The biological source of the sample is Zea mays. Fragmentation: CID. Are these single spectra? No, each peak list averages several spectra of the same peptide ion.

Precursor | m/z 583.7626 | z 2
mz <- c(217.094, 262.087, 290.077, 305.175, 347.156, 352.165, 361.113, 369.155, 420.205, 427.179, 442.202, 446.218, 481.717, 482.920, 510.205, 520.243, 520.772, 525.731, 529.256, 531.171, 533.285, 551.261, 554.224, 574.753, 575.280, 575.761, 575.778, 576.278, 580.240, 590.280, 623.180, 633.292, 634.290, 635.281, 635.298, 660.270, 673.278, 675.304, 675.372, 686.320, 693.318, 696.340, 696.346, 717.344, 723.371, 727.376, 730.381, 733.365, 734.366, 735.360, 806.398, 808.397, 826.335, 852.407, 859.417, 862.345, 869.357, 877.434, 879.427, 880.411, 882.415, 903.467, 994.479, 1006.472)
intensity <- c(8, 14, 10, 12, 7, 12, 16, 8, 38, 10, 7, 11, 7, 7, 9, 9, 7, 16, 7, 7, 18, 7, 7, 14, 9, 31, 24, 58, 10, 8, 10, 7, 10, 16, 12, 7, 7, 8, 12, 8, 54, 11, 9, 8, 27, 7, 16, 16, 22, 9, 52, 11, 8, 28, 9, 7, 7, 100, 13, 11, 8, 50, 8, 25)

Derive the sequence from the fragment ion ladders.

Precursor: m/z 583.7626; charge: 2+; neutral mass: 1165.511 Da.

Start at 19.018 (water plus a proton) and follow the y series from the C-terminus:
y? 305.175: +286.157 = an unassigned stretch
y? 420.205: +115.030 = D
y? 533.285: +113.080 = L/I
y? 693.318: +160.033 = a gap that could be C + G
y? 806.398: +113.080 = L/I
y? 877.434: +71.036 = A
y? 1006.472: +129.038 = E
Gap from the last y ion to MH+: 160.05 = a gap that could be C + G

From a start of one proton (1.007), the b ions read from the N-terminal end:
b2 290.077: +289.070 = a gap that could be C + W
b3 361.113: +71.036 = A
b? 862.345: +501.232 = an unassigned stretch
(MH+ - H2O) less the final b ion: 286.16 = an unassigned stretch

These singly charged ions give only part of the sequence: [gap 160.05]EAL[gap 160.033]LD[gap 286.157]. Leu and Ile weigh the same, so both are written L.

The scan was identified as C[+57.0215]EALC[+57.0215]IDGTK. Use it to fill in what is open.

160.05 = C[+57.0215] (calculated 160.031)
160.033 = C[+57.0215] (calculated 160.031)
286.157 = GTK (calculated 286.164)
The peptide's calculated mass is 1165.511 Da.

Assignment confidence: high
Fragment assignments: a2+ = 262.087, b2+ = 290.077, y3+ = 305.175, y6++ = 347.156, b3+ = 361.113, y4+ = 420.205, y5+ = 533.285, p-H2O++ = 574.753, y6-H2O+ = 675.304, y6+ = 693.318, y7+ = 806.398, y8-H2O+ = 859.417, b7+ = 862.345, y8+ = 877.434, y9+ = 1006.472